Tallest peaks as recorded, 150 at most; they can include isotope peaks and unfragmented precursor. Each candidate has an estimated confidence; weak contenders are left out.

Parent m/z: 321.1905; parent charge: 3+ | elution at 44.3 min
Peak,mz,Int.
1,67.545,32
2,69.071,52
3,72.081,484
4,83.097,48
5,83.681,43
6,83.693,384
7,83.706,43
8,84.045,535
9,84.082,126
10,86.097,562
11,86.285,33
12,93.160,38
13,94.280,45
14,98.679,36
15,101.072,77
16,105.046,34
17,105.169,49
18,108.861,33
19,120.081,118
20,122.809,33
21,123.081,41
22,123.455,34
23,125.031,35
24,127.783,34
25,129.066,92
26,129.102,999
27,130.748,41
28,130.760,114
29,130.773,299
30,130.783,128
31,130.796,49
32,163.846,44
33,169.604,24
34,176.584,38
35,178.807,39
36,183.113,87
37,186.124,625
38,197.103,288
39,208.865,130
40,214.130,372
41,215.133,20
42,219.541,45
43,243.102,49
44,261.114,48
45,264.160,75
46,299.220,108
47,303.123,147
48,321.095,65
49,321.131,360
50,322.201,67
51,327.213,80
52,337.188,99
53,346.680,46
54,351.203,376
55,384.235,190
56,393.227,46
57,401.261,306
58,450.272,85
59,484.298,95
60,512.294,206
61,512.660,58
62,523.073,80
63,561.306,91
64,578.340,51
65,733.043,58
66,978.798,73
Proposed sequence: GRIGQVGKF
P(correct): 99%
Calculated mass: 960.5505 Da
Explained intensity: 41%
Backbone bonds with an ion: 5 of 8
Source protein: 40S small subunit processome assembly factor 1 (FSAF1, Q8NDD1)
Taxon: Homo sapiens
Order not shown by the fragments: G1-R2, G7-F9
Matched peaks: 72.081 -> V immonium, 84.045 -> Q-NH3 immonium, 84.082 -> K-NH3 immonium, 86.097 -> L/I immonium, 101.072 -> Q immonium, 120.081 -> F immonium, 197.103 -> b_2-NH3+, 214.130 -> b_2+, 215.133 -> b_2+ 13C, 299.220 -> a_3+, 327.213 -> b_3+, 351.203 -> y_3+, 384.235 -> b_4+, 450.272 -> y_4+, 484.298 -> a_5+, 512.294 -> b_5+, 561.306 -> y_5-NH3+

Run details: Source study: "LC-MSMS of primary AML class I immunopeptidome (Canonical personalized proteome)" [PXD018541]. This sample is of Homo sapiens origin. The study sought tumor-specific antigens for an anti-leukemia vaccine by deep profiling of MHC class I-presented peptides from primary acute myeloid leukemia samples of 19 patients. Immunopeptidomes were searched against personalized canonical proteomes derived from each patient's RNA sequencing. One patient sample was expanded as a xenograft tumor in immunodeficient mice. Recorded for this sample: material: leukemic blasts; clinical group: acute myeloid leukemia; extract: MHC class I peptides. The samples were not digested with a protease. Which instrument? Q Exactive HF.